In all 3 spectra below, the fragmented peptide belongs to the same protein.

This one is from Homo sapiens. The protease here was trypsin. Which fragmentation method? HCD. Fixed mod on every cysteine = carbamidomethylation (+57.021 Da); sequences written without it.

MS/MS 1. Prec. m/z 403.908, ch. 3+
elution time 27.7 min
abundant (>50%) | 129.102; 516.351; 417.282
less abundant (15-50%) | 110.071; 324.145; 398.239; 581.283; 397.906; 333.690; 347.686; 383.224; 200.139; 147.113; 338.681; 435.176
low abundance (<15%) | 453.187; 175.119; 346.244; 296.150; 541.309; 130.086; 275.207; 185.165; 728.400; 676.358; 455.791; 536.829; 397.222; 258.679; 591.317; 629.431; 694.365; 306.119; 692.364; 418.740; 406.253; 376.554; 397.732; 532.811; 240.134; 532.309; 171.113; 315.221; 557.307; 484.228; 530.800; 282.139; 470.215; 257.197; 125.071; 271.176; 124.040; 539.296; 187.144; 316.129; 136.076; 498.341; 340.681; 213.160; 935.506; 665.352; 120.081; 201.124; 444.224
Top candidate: HWEKIVAAKK [0.99]
Peak annotations: y1-H2O at 129.102 | y5 at 516.351 | y4 at 417.282 | imm(H) at 110.071 | b2 at 324.145 | precursor-H2O^3 13C at 398.239 | b4 at 581.283 | precursor-H2O^3 at 397.906 | b5^2 at 347.686 | AK internal at 200.139 | y1 at 147.113 | b5-H2O^2 at 338.681 | b3-H2O at 435.176 | b3 at 453.187 | y3 at 346.244 | a2 at 296.150 | y1-NH3 at 130.086 | y2 at 275.207 | IV-CO internal at 185.165 | b5-H2O at 676.358 | y9^2 at 536.829 | b6^2 at 397.222 | y5^2 at 258.679 | y6 at 629.431 | b5 at 694.365 | b9^2 13C at 532.811 | b9^2 at 532.309 | VA internal at 171.113 | y6^2 at 315.221 | WEKI internal at 557.307 | b4-H2O^2 at 282.139 | y2-H2O at 257.197 | AAK internal at 271.176 | WE internal at 316.129 | IV internal at 213.160 | b8 at 935.506 | WEK internal at 444.224

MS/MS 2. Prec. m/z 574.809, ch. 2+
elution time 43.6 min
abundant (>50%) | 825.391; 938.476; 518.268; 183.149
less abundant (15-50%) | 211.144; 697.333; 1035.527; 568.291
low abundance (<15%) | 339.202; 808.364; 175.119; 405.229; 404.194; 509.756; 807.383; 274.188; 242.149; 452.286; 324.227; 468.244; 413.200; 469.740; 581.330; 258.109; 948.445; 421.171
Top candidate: LPIQEYMVR [0.99]
Peak annotations: y6 at 825.391 | y7 at 938.476 | y8^2 at 518.268 | a2 at 183.149 | b2 at 211.144 | y5 at 697.333 | y8 at 1035.527 | y4 at 568.291 | PIQ internal at 339.202 | y6-NH3 at 808.364 | y1 at 175.119 | y3 at 405.229 | y6-H2O^2 at 404.194 | y8-NH3^2 at 509.756 | y6-H2O at 807.383 | y2 at 274.188 | IQ internal at 242.149 | b4 at 452.286 | b3 at 324.227 | PIQE internal at 468.244 | y6^2 at 413.200 | y7^2 at 469.740 | b5 at 581.330 | QE internal at 258.109 | QEY internal at 421.171

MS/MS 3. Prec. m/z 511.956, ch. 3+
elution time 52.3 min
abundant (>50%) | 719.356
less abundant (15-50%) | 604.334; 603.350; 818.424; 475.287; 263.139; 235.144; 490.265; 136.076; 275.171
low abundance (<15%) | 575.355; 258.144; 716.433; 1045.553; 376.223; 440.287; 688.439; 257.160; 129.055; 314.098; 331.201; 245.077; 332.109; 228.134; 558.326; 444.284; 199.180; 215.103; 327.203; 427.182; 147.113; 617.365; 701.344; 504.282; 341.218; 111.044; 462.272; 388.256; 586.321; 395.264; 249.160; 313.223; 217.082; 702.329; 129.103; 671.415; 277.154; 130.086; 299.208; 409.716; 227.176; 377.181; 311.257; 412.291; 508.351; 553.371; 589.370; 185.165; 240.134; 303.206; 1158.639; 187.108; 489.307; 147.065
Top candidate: VYILGGLVDESIQK [0.99]
Peak annotations: y6 at 719.356 | y5 at 604.334 | b6 at 603.350 | y7 at 818.424 | y4 at 475.287 | b2 at 263.139 | a2 at 235.144 | imm(Y) at 136.076 | y2 at 275.171 | a6 at 575.355 | y2-NH3 at 258.144 | b7 at 716.433 | y10 at 1045.553 | b3 at 376.223 | a7 at 688.439 | y2-H2O at 257.160 | DES-H2O internal at 314.098 | DE internal at 245.077 | DES internal at 332.109 | LGG internal at 228.134 | IL-CO internal at 199.180 | VD internal at 215.103 | GGLV internal at 327.203 | y1 at 147.113 | y6-H2O at 701.344 | ILGG internal at 341.218 | y3 at 388.256 | y5-H2O at 586.321 | YI-CO internal at 249.160 | ES internal at 217.082 | y6-NH3 at 702.329 | y1-H2O at 129.103 | YI internal at 277.154 | y1-NH3 at 130.086 | y7^2 at 409.716 | IL internal at 227.176 | y11 at 1158.639 | VD-CO internal at 187.108 | b4 at 489.307

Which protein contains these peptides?
tRNA methyltransferase 10 homolog B (TRMT10B, Q6PF06).

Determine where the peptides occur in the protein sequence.
HWEKIVAAKK (71-80), VYILGGLVDESIQK (227-240), LPIQEYMVR (257-265).

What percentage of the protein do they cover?
10% coverage, from 33 of 316 residues.